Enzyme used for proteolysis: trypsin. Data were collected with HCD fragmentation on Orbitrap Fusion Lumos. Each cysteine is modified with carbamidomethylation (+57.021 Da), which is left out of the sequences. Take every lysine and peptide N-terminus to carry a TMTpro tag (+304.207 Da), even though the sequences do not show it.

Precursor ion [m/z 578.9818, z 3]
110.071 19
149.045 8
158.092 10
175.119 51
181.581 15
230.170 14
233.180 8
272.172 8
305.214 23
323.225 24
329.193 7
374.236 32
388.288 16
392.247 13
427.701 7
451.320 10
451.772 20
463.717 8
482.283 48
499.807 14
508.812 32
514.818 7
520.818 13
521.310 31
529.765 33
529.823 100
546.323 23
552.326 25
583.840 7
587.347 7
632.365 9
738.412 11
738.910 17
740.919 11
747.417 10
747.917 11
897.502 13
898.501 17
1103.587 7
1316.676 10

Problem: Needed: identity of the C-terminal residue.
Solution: R = arginine.

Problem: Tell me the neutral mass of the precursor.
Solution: 1733.924 Da, obtained as 3 × (m/z − 1.00728).

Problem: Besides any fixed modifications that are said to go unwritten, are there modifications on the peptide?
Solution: Yes, record phosphorylation on S1.

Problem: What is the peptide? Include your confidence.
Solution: S(ph)PHKDLGHR
Probability: 0.99
Close rivals: none found

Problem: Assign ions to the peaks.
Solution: {"175.119": "y1", "482.283": "y4", "305.214": "intact tag", "546.323": "prec-H3PO4^3", "110.071": "Imm-H", "158.092": "y1-NH3", "632.365": "y8^2", "583.840": "y7^2"}

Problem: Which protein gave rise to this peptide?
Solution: UBX domain-containing protein 7 (UBXN7, O94888), residues 350 to 358.

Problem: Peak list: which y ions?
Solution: y1, y4, y7 and y8.